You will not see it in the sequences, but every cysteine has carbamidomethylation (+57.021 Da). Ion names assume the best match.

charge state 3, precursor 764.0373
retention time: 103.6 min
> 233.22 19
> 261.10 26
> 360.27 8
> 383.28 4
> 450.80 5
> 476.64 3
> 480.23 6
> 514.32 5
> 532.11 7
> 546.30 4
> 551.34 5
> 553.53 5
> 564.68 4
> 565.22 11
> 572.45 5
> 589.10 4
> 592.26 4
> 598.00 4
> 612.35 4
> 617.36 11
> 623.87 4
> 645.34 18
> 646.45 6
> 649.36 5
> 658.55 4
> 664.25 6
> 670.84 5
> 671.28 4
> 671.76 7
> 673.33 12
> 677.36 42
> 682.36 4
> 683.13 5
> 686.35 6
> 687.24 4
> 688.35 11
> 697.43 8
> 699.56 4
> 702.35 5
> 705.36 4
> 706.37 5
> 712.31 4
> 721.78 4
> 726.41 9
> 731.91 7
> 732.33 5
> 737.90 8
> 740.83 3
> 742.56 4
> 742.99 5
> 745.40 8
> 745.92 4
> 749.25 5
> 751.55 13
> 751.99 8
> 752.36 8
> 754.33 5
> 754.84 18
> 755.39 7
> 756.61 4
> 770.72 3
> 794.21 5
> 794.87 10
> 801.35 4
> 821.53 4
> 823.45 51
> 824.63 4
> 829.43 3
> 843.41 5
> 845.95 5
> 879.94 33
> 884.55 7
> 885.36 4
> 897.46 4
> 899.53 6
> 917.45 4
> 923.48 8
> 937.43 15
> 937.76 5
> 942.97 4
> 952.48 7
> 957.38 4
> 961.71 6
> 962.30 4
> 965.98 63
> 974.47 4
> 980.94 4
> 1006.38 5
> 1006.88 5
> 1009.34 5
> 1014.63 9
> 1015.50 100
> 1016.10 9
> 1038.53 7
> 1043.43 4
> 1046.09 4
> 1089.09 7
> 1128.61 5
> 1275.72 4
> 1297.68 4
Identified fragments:
480.23  y4
688.35  y6 +AH
801.35  y7 +L
1015.50  y9 +DV
673.33  y12 2+ +TND
737.90  y13 2+ +E
794.87  y14 2+ +N
823.45  y15 2+ +G
879.94  y16 2+ +L
937.43  y17 2+ +D
965.98  y18 2+ +G
677.36  y19 3+ +V
1089.09  y20 2+ +F
726.41  y20 3+
261.10  b2 +IF
360.27  b3 +V
645.34  b6 +GDL
702.35  b7 +G
233.22  a2
617.36  y5 or a6
646.45  b6 13C
Proposed peptides:
1. IFVGDLGNETNDDVLAHAFSR (confidence 0.99)
Calculated monoisotopic mass: 2289.1026 Da
Error: -5.5 ppm
Backbone bonds with an ion: 13 of 20
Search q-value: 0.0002
Source protein: RRM domain-containing protein (AB1Y20_022560, A0AB34JJ66)

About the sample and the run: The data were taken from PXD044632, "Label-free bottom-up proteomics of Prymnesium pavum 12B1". Species of origin: Prymnesium parvum. Experimental condition: strain: 12B1; material: lyophilized cell pellet; extract: tryptic peptides (urea/SDS lysate). Enzyme: trypsin. Run on Orbitrap Fusion, fragmented with CID. Fragment m/z values are accurate only to about 0.5.